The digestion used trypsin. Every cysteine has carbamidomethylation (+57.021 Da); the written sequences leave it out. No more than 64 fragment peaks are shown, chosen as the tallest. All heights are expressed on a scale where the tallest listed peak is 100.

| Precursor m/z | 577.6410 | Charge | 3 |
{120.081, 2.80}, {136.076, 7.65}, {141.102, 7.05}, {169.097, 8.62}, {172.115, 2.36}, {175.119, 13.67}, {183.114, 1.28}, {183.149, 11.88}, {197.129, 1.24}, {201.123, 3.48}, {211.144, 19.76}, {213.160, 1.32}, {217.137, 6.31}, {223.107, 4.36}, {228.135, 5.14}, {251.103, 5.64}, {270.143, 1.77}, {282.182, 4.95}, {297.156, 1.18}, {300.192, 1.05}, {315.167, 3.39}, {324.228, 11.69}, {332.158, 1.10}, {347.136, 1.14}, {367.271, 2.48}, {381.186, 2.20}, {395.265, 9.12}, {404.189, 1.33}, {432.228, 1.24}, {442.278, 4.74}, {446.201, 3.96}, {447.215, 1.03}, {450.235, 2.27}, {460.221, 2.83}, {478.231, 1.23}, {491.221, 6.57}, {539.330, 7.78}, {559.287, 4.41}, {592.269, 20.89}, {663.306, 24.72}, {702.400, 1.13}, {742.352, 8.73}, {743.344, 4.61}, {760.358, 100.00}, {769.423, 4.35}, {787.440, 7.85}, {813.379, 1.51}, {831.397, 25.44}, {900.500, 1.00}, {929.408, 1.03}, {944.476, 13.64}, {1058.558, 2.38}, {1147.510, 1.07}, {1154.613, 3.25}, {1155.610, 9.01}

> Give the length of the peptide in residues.
17 residues.

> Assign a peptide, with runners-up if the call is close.
GGLSYVPLIAPATSNDR
Assignment confidence: 0.99

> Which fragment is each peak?
- 175.119: y1 +R
- 404.189: y3 +ND
- 491.221: y4 +S
- 592.269: y5 +T
- 663.306: y6 +A
- 332.158: y6^2+
- 760.358: y7 +P
- 831.397: y8 +A
- 944.476: y9 +I
- 1154.613: y11 +PL
- 228.135: b3 +GGL
- 315.167: b4 +S
- 478.231: b5 +Y
- 787.440: b8 +VPL
- 742.352: y7-18
- 813.379: y8-18
- 297.156: b4-18
- 460.221: b5-18
- 559.287: b6-18
- 769.423: b8-18
- 450.235: a5
- 141.102: int. AP-28
- 169.097: int. AP
- 183.114: int. LS-18
- 183.149: int. PL-28
- 197.129: int. VP
- 201.123: int. LS
- 211.144: int. PL
- 223.107: int. SY-28
- 251.103: int. SY
- 270.143: int. PAT
- 282.182: int. IAP
- 324.228: int. PLI
- 395.265: int. PLIA
- 136.076: Imm-Y